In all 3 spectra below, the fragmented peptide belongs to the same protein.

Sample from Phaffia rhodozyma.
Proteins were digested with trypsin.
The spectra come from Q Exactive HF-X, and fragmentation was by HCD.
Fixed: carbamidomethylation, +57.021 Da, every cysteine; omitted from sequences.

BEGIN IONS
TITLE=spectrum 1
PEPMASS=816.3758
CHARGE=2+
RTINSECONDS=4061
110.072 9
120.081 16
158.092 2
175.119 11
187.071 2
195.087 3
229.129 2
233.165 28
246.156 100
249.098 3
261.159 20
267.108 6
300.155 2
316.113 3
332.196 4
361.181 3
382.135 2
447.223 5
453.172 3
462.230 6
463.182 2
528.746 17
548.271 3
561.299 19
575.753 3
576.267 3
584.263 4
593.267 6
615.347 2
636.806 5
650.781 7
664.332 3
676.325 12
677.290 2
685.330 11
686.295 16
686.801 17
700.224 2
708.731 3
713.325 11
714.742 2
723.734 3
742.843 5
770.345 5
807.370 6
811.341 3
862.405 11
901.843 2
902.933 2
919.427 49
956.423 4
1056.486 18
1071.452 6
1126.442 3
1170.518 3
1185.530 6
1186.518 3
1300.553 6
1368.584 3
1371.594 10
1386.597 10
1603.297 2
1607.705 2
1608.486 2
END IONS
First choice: FLADEHGWDVTDAR
Reliability: secure, 99%
Peak labels: y2 at 246.156; y8 at 919.427; a2 at 233.165; b2 at 261.159; y5 at 561.299; y9 at 1056.486; y12++ iso1 at 686.801; y9++ at 528.746; F immonium at 120.081; y12++ at 686.295; y6 at 676.325; b6 at 713.325; a6 at 685.330; y7 at 862.405; y1 at 175.119; b12 at 1386.597; y12 at 1371.594; H immonium at 110.072; y11++ at 650.781; prec-H2O++ at 807.370; y4 at 462.230; y10 at 1185.530; b9 at 1071.452; y11 at 1300.553; int. EH at 267.108; y10++ at 593.267; b4 at 447.223; b7 at 770.345; y13++ at 742.843; y10-H2O++ at 584.263; b8 at 956.423; b3 at 332.196; b5 at 576.267; y3 at 361.181; int. HG at 195.087; int. EH-H2O at 249.098; a5 at 548.271; b10 at 1170.518; b12-H2O at 1368.584; int. ADEH at 453.172; int. ADE at 316.113; y2-NH3 at 229.129; int. AD at 187.071; int. DEH at 382.135; y1-NH3 at 158.092; y12-H2O++ at 677.290; int. LAD at 300.155

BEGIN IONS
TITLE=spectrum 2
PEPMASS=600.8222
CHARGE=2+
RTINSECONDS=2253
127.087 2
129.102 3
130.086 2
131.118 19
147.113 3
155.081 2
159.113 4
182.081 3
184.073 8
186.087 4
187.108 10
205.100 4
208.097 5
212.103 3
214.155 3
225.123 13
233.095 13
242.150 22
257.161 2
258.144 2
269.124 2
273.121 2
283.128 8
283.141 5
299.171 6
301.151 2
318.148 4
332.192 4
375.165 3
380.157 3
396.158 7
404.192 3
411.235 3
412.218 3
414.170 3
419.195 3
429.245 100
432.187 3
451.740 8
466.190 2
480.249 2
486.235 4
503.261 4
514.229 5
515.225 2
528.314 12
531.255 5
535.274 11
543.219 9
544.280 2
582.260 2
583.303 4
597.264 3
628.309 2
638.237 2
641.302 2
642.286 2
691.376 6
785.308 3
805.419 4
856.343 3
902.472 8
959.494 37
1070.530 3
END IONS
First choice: IQGPNYVPGQK
Reliability: secure, 99%
Peak labels: y4 at 429.245; y9 at 959.494; b2 at 242.150; b2-NH3 at 225.123; y5 at 528.314; y8 at 902.472; y8++ at 451.740; y6 at 691.376; b3 at 299.171; int. QGP at 283.141; y3 at 332.192; y7 at 805.419; int. QG at 186.087; y4-NH3 at 412.218; int. GPNY at 432.187; y4-H2O at 411.235; y10-NH3 at 1070.530; int. PNY at 375.165; int. PN at 212.103; y1-H2O at 129.102; a2 at 214.155; y1 at 147.113; y2-NH3 at 258.144; int. GP-CO at 127.087; int. GP at 155.081; y1-NH3 at 130.086; y9++ at 480.249; y2-H2O at 257.161; int. GPN at 269.124; y10++ at 544.280; int. PNYVPG at 628.309

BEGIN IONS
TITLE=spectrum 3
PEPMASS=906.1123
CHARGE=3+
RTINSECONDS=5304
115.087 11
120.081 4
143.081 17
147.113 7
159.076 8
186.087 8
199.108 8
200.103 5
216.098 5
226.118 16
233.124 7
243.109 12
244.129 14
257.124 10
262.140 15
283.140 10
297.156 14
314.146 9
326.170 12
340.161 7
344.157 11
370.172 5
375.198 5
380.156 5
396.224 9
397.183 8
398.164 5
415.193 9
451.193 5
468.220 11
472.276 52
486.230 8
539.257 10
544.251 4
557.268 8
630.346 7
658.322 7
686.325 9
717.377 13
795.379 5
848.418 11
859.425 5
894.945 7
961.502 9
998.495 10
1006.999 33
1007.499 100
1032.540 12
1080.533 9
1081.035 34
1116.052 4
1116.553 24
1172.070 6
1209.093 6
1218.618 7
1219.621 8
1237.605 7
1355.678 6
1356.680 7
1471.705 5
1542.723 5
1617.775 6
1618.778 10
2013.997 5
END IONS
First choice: AATGGQAFPQAVFDHWALMSGTPLDK
Reliability: secure, 99%
Peak labels: y4 at 472.276; y18++ at 1006.999; b2 at 143.081; b3-H2O at 226.118; y2 at 262.140; b3 at 244.129; int. PQA at 297.156; y7 at 717.377; y10 at 1032.540; int. PLD at 326.170; int. GGQ at 243.109; int. TGGQ at 344.157; b6-H2O at 468.220; a2 at 115.087; y8 at 848.418; b7-H2O at 539.257; int. GQA at 257.124; y14 iso1 at 1618.778; b4-H2O at 283.140; int. GGQA at 314.146; b8-H2O at 686.325; int. PQAV at 396.224; y9 at 961.502; y19++ at 1080.533; b7 at 557.268; y11 iso1 at 1219.621; int. GQ at 186.087; b6 at 486.230; int. TP at 199.108; int. TG at 159.076; y6 at 630.346; b5-H2O at 340.161; y11 at 1218.618; int. PQAVFD at 658.322; y12 iso1 at 1356.680; y1 at 147.113; y12 at 1355.678; y14 at 1617.775; int. QA at 200.103; int. TGG at 216.098; y20++ at 1116.052; F immonium at 120.081

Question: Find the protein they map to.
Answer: Elongation factor 2 (A0A0F7SHF5).

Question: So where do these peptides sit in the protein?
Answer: IQGPNYVPGQK (405-415), FLADEHGWDVTDAR (610-623), AATGGQAFPQAVFDHWALMSGTPLDK (778-803).

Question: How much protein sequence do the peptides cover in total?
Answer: Together they cover 51 out of 834 residues (6%).